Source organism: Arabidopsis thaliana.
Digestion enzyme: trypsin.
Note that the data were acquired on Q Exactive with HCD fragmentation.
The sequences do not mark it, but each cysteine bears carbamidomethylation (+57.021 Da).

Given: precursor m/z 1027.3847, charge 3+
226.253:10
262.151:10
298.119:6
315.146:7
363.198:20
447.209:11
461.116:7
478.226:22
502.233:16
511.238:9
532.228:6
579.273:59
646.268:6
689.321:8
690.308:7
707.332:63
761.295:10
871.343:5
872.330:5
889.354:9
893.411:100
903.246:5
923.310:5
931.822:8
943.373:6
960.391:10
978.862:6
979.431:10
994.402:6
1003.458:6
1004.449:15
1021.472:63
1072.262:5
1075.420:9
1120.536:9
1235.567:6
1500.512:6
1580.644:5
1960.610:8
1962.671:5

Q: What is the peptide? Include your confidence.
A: SLSDENDQADS[+79.9663]EEDDDDVQWQTDTSR (0.99)

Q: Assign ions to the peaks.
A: 262.151 y2+, 315.146 internal QW, 363.198 y3+, 447.209 y7++, 461.116 internal DDDD, 478.226 y4+, 502.233 y8-H2O++, 511.238 y8++, 532.228 b5+, 579.273 y5+, 646.268 b6+, 689.321 y6-H2O+, 690.308 y6-NH3+, 707.332 y6+, 761.295 b7+, 871.343 b8-H2O+, 872.330 b8-NH3+, 889.354 b8+, 893.411 y7+, 943.373 b9-NH3+, 960.391 b9+, 1003.458 y8-H2O+, 1004.449 y8-NH3+, 1021.472 y8+, 1075.420 b10+, 1120.536 y9+, 1235.567 y10+, 1500.512 b13+, 1580.644 y13+, 1960.610 b17+